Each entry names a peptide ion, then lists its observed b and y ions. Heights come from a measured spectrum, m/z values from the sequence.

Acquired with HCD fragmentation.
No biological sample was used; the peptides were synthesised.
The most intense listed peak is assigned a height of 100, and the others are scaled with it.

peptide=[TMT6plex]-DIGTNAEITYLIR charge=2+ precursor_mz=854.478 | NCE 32
175.119 70 y1
288.203 10 y2
345.197 100 b1
401.287 6 y3
458.281 41 b2
515.303 14 b3
616.350 16 b4
665.398 11 y5
730.393 23 b5
778.482 38 y6
801.430 25 b6
907.525 9 y7
930.473 67 b7
978.562 21 y8
1043.557 29 b8
1092.605 26 y9
1144.605 26 b9
1193.652 13 y10
1250.674 91 y11
1307.668 17 b10
1363.758 71 y12
1420.752 27 b11
1533.836 27 b12

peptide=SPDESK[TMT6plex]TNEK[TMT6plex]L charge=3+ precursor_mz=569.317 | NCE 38
132.102 3 y1
185.092 33 b2
300.119 27 b3
429.162 14 b4
437.229 7 b6^2+
487.753 4 b7^2+
489.360 47 y2
516.194 4 b5
595.879 29 y6^2+
618.402 41 y3
639.395 71 y7^2+
703.916 51 y8^2+
732.445 31 y4
761.430 100 y9^2+
809.956 8 y10^2+
833.493 33 y5

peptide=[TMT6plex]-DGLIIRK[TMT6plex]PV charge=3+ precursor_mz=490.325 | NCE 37
215.139 67 y2
345.197 33 b1
364.753 4 y4^2+
402.219 26 b2
421.295 4 y5^2+
449.290 20 b6^2+
477.837 5 y6^2+
515.303 100 b3
534.379 2 y7^2+
562.889 47 y8^2+
572.397 27 y3
628.387 60 b4
741.471 9 b5
897.572 6 b6

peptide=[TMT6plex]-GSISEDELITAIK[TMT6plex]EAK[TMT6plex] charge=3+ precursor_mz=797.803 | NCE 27
287.192 22 b1
376.276 83 y1
447.313 62 y2
467.310 29 y4^2+
487.308 25 b3
523.852 33 y5^2+
559.371 29 y6^2+
576.355 38 y3
609.895 44 y7^2+
666.437 26 y8^2+
703.382 12 b5
722.979 28 y9^2+
787.500 100 y10^2+
818.409 42 b6
845.014 27 y11^2+
908.527 47 b13^2+
909.535 19 y12^2+
933.613 29 y4
947.452 18 b7
953.051 22 y13^2+
973.048 31 b14^2+
1008.567 30 b15^2+
1009.593 15 y14^2+
1046.697 10 y5
1173.620 13 b9
1218.782 15 y7

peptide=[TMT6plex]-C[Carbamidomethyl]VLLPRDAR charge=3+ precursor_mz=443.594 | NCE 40
175.119 34 y1
246.156 100 y2
307.672 6 y5^2+
361.183 8 y3
364.214 2 y6^2+
390.201 47 b1
420.756 2 y7^2+
470.290 4 y8^2+
484.799 5 b6^2+
489.269 56 b2
542.313 18 b7^2+
577.831 1 b8^2+
602.353 34 b3
614.337 4 y5
715.437 6 b4
727.421 1 y6

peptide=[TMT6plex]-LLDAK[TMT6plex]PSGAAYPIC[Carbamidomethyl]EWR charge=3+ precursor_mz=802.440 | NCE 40
175.119 60 y1
343.254 72 b1
361.198 71 y2
456.338 27 b2
490.241 7 y3
500.334 31 b5^2+
548.860 2 b6^2+
571.365 100 b3
592.376 7 b7^2+
620.887 15 b8^2+
642.402 43 b4
650.271 9 y4
656.405 35 b9^2+
691.924 49 b10^2+
763.356 5 y5
773.456 30 b11^2+
821.982 4 b12^2+
860.408 38 y6
878.524 4 b13^2+
882.459 5 y13^2+
917.977 13 y14^2+
958.539 3 b14^2+
999.660 8 b5
1023.472 12 y7
1032.033 4 y16^2+
1094.509 11 y8
1116.100 3 b16^2+
1165.546 6 y9
1222.567 10 y10
1309.599 8 y11
1382.841 5 b10
1406.652 58 y12

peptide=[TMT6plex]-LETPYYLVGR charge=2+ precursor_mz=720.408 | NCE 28
175.119 46 y1
232.140 13 y2
331.209 7 y3
343.254 79 b1
444.293 16 y4
472.297 100 b2
484.764 3 y8^2+
573.345 47 b3
607.356 5 y5
833.461 30 b5
867.472 41 y7
968.520 53 y8
996.524 32 b6
1097.563 44 y9
1109.608 31 b7
1208.676 11 b8

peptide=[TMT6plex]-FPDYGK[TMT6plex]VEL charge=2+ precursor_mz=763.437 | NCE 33
377.239 100 b1
474.291 2 b2
575.321 10 y8^2+
583.834 13 b6^2+
589.318 47 b3
633.368 17 b7^2+
697.890 31 b8^2+
717.471 2 y4
752.382 4 b4
774.492 9 y5
809.403 1 b5
937.556 37 y6
1052.583 4 y7
1149.635 69 y8

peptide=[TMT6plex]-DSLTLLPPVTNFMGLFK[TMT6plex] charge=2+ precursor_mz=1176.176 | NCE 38
345.197 20 b1
376.276 27 y1
432.229 27 b2
523.344 26 y2
545.313 39 b3
636.428 8 y3
646.361 100 b4
693.450 24 y4
740.415 5 y11^2+
759.445 68 b5
824.490 15 y5
872.529 26 b6
971.559 11 y6
1085.602 8 y7
1186.649 10 y8
1285.718 5 y9
1382.770 11 y10
1479.823 25 y11